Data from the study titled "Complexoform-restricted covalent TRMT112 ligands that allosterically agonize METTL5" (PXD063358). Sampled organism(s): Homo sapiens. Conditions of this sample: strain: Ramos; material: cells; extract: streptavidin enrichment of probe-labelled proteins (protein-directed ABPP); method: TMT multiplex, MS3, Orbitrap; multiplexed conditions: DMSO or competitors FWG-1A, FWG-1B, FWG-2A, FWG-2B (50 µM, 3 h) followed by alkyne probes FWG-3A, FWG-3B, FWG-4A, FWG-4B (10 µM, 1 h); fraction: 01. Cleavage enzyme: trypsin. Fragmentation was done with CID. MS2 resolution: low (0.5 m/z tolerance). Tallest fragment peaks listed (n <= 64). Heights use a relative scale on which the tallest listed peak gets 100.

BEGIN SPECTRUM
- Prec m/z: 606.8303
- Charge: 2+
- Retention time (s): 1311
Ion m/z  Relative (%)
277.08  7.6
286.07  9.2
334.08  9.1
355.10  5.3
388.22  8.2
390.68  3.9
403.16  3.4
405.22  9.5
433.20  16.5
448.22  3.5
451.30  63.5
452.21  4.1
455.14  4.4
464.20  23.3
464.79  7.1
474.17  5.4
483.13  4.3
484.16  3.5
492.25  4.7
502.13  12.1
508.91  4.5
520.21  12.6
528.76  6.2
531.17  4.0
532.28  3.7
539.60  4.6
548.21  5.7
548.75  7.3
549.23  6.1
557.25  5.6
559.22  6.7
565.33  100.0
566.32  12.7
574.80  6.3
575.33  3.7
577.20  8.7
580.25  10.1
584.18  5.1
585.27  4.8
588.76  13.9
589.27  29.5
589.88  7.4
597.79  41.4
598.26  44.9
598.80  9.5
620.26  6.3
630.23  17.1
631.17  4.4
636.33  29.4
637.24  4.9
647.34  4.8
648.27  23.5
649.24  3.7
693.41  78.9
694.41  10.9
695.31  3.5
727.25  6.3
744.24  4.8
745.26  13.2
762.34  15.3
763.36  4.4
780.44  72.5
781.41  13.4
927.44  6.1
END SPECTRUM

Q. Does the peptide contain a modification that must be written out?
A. Yes. The peptide carries the following: a TMTpro tag on K9.

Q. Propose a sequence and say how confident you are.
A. VGEFSGANK(+304.21)
Conf.: almost certain, 99%

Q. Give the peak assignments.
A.
y2	565.33
y4	693.41
y5	780.44
y1	451.30
precursor-18^2+	598.26
y3	636.33
b7	648.27
y6^2+	464.20
b7-18	630.23
b4	433.20
b8	762.34
y5 M+1	781.41
b8-17	745.26
y2 M+1	566.32
b5	520.21
b5-18	502.13
y4 M+1	694.41
a4	405.22
b3	286.07
b6	577.20
b6-18	559.22
a7	620.26
y7^2+	528.76
y6	927.44
a6	549.23
y8^2+	557.25
y3 M+1	637.24
b8-18	744.24
a5	492.25
b7-18 M+1	631.17
y1 M+1	452.21
y5^2+	390.68
b7 M+1	649.24

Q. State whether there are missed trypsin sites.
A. Missed cleavages: none.

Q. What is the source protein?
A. Thioredoxin (TXN, P10599), residues 86 to 94.

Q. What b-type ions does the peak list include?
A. b3, b4, b5, b6, b7 and b8.